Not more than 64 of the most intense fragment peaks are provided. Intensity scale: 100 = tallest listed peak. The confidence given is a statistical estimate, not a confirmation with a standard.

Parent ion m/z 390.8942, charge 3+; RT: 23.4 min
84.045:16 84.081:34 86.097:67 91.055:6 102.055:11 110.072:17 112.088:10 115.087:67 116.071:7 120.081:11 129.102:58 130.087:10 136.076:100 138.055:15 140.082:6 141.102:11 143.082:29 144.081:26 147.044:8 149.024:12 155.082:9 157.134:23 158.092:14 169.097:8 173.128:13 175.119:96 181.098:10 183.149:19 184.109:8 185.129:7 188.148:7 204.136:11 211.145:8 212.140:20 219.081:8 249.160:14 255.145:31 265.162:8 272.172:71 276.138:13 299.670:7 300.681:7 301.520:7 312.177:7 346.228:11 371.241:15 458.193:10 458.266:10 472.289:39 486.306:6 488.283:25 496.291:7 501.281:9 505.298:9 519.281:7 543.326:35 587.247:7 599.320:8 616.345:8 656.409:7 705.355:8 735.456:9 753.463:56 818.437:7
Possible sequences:
#1 AAM(ox)KPIATVPR (near certain, 99%)
Share of listed intensity explained: 53%
Backbone bonds with an ion: 8 of 10
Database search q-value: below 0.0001
Observed mass: 1169.661 Da
Fragment assignments:
175.119	y1+ +R
272.172	y2+ +P
371.241	y3+ +V
472.289	y4+ +T
543.326	y5+ +A
656.409	y6+ +I
753.463	y7+ +P
143.082	b2+ +AA
158.092	y1-NH3+
255.145	y2-NH3+
735.456	y7-H2O+
115.087	a2+
157.134	internal-IA-CO
183.149	internal-PI-CO
185.129	internal-IA
211.145	internal-PI
219.081	internal-AM(ox)
276.138	internal-M(ox)K
84.081	imm K-NH3
86.097	imm L/I
112.088	imm R-NH3

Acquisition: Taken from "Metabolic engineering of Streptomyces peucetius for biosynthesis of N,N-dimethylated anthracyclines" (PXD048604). Organism: Streptomyces peucetius subsp. caesius. The digest was prepared with trypsin. The measurements used Q Exactive HF as the mass spectrometer and HCD for fragmentation.